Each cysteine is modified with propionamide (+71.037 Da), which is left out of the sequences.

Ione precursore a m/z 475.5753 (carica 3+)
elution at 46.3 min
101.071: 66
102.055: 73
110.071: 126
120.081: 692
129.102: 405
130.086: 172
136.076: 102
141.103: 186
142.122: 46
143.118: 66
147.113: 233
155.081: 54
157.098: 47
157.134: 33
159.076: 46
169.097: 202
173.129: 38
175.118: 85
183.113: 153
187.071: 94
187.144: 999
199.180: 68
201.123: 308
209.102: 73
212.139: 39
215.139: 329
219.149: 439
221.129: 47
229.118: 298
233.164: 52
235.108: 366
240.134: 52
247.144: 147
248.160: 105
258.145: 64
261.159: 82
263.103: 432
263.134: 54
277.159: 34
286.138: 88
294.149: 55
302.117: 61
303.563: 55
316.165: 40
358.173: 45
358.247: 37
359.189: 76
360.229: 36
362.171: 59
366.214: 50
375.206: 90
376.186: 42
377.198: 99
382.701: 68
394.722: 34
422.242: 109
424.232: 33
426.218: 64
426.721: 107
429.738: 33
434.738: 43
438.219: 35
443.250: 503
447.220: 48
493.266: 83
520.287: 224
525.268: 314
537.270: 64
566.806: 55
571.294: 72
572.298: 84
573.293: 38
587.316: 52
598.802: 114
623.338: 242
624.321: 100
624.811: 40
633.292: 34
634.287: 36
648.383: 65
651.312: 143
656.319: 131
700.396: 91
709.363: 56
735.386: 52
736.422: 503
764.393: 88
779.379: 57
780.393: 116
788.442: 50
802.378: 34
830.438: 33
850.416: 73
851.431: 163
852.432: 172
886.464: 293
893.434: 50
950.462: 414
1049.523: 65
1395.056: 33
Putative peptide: IDFVGELNDKM[Oxidation]K
Match probability: 0.99
Modified residues: oxidation on M11
Error: +1.6 ppm
Cleavages seen: 11 of 11
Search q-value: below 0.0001
Neutral mass: 1423.704 Da
Ion assignments:
* 102.055 = imm E
* 120.081 = imm F
* 129.102 = y1-18
* 130.086 = y1-17
* 147.113 = y1
* 201.123 = a2
* 229.118 = b2
* 286.138 = internal-VGE
* 294.149 = y2
* 358.173 = b3-18
* 358.247 = y3-64
* 376.186 = b3
* 382.701 = y6^2
* 422.242 = y3
* 438.219 = y7-18^2
* 447.220 = y7^2
* 493.266 = y9-64^2
* 525.268 = y9^2
* 537.270 = y4
* 566.806 = y10-64^2
* 587.316 = y5-64
* 598.802 = y10^2
* 624.321 = y11-64^2
* 634.287 = y5-17
* 651.312 = y5
* 656.319 = y11^2
* 700.396 = y6-64
* 764.393 = y6
* 886.464 = y8-64
* 893.434 = y7
* 950.462 = y8
* 1049.523 = y9
Apparently also in the isolation window: VDFNVPMK (2+), giving b3 362.171, y3 375.206, y6 735.386, y7 850.416

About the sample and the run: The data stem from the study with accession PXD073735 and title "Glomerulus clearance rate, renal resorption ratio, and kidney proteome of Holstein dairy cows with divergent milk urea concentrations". The sample was obtained from Bos taurus. Conditions of this sample: strain: German Holstein; material: kidney cortex and medulla; medium: total mixed ration, 15% crude protein. For digestion, trypsin was used. The data come from Q Exactive HF.